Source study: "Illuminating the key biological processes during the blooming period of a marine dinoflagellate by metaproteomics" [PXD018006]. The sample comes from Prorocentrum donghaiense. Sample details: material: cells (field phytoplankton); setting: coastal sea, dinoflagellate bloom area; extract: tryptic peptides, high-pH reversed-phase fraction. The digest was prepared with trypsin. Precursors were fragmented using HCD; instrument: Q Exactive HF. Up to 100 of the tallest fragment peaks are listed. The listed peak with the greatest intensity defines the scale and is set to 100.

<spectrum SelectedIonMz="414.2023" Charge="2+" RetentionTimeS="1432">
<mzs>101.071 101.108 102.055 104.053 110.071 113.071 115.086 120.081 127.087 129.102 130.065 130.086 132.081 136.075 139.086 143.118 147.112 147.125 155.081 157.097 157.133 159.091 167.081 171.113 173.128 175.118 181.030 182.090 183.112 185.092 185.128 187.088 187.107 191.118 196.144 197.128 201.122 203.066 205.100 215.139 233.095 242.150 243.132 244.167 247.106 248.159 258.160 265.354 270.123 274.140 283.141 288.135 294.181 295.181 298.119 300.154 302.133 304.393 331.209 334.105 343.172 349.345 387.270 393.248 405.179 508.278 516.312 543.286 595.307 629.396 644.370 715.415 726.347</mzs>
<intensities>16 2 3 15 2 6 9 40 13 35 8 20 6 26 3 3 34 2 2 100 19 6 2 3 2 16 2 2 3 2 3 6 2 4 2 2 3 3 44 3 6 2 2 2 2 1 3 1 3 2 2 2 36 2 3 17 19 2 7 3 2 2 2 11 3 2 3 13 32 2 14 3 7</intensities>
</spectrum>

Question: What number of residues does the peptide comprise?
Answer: A total of 7 residues.

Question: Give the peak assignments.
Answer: 147.11: y1+, 294.18: y2+, 393.25: y3+, 508.28: y4+, 595.31: y5+, 726.35: y6+, 233.10: b2+, 129.10: y1-H2O+, 130.09: y1-NH3+, 205.10: a2+, 302.13: SDV internal, 334.11: MSD internal, 101.11: imm(K), 104.05: imm(M), 120.08: imm(F)

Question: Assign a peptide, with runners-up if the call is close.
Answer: TMSDVFK
P(correct): 0.99

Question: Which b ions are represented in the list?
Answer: b2.